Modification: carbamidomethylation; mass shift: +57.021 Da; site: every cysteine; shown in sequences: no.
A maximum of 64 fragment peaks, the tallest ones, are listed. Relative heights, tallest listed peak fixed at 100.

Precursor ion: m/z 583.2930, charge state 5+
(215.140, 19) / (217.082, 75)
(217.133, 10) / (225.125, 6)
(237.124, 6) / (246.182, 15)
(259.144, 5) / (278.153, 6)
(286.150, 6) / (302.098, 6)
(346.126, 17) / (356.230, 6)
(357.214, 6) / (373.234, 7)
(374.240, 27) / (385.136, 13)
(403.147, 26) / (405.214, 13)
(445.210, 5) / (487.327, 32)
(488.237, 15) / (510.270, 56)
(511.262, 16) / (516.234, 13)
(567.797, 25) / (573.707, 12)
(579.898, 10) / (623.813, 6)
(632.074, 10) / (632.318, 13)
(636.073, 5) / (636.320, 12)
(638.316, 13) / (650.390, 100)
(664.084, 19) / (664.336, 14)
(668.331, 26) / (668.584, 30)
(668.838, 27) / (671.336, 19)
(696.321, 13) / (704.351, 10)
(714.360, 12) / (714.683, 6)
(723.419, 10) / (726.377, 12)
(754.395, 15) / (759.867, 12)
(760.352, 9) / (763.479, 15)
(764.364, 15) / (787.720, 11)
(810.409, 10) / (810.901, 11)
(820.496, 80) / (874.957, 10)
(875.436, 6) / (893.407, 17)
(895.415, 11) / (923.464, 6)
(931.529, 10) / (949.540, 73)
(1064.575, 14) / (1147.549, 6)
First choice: EIERPFETYKENIELKENDEKMK (90%)
Formula: C127H202N32O44S
Calculated mass: 2911.4273 Da
Share of listed intensity explained: 25%
Cleavages seen: 9 of 22
From protein: Proliferation marker protein Ki-67 (MKI67, P46013)
Residues: 924-946
Taxon: Homo sapiens
Peak identities: 510.270 (b4-H2O) | 567.797 (y9++) | 215.140 (a2) | 671.336 (y16+++) | 893.407 (y7) | 511.262 (y8++) | 764.364 (y6) | 754.395 (b6-H2O) | 638.316 (b10-H2O++) | 632.318 (y10++) | 714.360 (y17+++) | 759.867 (b12-H2O++) | 579.898 (precursor-NH3^5) | 810.409 (y13++) | 760.352 (b12-NH3++) | 278.153 (y2) | 623.813 (y10-NH3++) | 1147.549 (b9-H2O) | 225.125 (b2-H2O) | 259.144 (y4-H2O++)

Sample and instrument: In terms of species, the sample is from Homo sapiens. Recorded for this sample: treatment: SP1 motif DNA; method: label-free; reduction/alkylation: TCEP and MMTS. The digest was prepared with trypsin. Fragmentation method: HCD.